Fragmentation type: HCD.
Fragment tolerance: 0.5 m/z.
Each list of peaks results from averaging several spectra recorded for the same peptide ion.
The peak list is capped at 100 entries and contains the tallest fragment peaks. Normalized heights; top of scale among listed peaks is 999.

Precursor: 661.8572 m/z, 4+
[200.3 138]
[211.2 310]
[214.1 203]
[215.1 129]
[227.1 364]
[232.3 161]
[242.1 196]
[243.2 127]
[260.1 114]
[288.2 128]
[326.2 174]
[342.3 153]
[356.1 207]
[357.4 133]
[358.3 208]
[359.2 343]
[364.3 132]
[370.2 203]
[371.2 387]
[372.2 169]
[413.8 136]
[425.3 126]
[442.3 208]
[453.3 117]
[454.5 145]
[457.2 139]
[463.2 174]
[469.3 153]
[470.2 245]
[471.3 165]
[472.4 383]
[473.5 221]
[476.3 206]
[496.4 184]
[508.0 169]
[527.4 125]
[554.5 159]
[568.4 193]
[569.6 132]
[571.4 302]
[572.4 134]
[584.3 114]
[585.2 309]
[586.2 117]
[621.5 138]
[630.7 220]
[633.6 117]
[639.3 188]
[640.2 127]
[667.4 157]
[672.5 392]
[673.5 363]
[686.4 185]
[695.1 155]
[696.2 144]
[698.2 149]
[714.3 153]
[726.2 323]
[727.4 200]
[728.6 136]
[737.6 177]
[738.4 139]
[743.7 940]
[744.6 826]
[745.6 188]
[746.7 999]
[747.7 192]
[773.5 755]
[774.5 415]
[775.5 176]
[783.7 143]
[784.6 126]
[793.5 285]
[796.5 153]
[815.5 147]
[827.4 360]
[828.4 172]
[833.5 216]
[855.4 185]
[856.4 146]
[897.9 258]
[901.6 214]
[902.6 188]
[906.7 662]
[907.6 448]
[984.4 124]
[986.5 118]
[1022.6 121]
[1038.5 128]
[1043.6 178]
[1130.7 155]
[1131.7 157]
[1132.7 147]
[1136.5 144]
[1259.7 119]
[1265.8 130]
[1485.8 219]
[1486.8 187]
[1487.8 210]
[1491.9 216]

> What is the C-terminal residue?
That is arginine (R).

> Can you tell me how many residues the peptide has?
Peptide length = 24 residues.

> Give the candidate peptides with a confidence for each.
QMQVGGKDPL(+6)VPEENDKTTVIALR, probability 99%

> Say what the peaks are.
743.7 is y13²⁺ | 773.5 is y7 | 774.5 is y7 M+1 | 672.5 is y6 | 371.2 is b3-NH3 | 472.4 is y4 | 827.4 is b8-NH3 | 359.2 is y3 | 571.4 is y5 | 470.2 is b4-NH3 | 1485.8 is y13 | 901.6 is y8 | 370.2 is b3-H2O | 242.1 is b2-H2O | 1486.8 is y13 M+1 | 1043.6 is b10-NH3 | 828.4 is b8-NH3 M+1 | 695.1 is y12²⁺ | 1130.7 is y10 | 469.3 is b4-H2O | 572.4 is y5 M+1 | 288.2 is y2 | 1022.6 is y18²⁺ | 1259.7 is y11 | 584.3 is b6-NH3 | 260.1 is b2

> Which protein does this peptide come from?
DNA-directed RNA polymerase subunit omega (rpoZ, P0A800), residues 29 to 52.

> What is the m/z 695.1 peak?
m/z 695.1 represents y12²⁺, namely the last 12 residues (EENDKTTVIALR), charge 2+.